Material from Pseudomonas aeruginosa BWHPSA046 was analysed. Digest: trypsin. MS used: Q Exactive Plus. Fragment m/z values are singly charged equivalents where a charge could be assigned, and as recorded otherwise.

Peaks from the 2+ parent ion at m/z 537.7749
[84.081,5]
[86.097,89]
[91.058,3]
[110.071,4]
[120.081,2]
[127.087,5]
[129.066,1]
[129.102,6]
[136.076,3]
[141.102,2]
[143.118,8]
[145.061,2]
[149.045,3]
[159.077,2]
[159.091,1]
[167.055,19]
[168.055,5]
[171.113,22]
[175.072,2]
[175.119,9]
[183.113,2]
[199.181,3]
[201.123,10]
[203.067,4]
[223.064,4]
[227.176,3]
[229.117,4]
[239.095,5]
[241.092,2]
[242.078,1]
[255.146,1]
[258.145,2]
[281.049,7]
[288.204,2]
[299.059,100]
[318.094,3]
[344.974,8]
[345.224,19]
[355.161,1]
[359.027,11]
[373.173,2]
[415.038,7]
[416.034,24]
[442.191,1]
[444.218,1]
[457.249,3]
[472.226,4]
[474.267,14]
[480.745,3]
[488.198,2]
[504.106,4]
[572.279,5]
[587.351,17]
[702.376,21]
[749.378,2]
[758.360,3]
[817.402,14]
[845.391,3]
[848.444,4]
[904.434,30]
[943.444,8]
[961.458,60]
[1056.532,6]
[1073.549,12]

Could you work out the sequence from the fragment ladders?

The uncharged mass of the precursor at m/z 537.7749 (2+) is 1073.535 Da.

The y ions, taken from the C-terminus, build up from water plus a proton (19.018):
y1 175.119: +156.101 = R
y2 288.204: +113.085 = L/I
y3 345.224: +57.020 = G
y4 474.267: +129.043 = E
y5 587.351: +113.084 = L/I
y6 702.376: +115.025 = D
y7 817.402: +115.026 = D
y8 904.434: +87.032 = S
y9 961.458: +57.024 = G
How far from the last y ion to MH+? 113.08 = L/I

The b ions, taken from the N-terminus, build up from a proton (1.007):
b2 171.113: +170.106 = a gap, perhaps A + V, or G + L/I
b3 258.145: +87.032 = S
b4 373.173: +115.028 = D
b5 488.198: +115.025 = D

Assigned peptide LGSDDLEGLR, theoretical mass 1073.535 Da. The steps do not tell L from I, so the letters chosen there are not shown by the ladders.

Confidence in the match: 99%
Ion assignments:
86.097  Imm-L/I
143.118  a2+
145.061  internal GS
171.113  b2+
175.072  internal SD-CO
175.119  y1+
201.123  internal DL-CO
203.067  internal SD
229.117  internal DL
258.145  b3+
288.204  y2+
318.094  internal SDD
345.224  y3+
355.161  b4-H2O+
373.173  b4+
472.226  y9-H2O++
474.267  y4+
488.198  b5+
587.351  y5+
702.376  y6+
817.402  y7+
904.434  y8+
943.444  y9-H2O+
961.458  y9+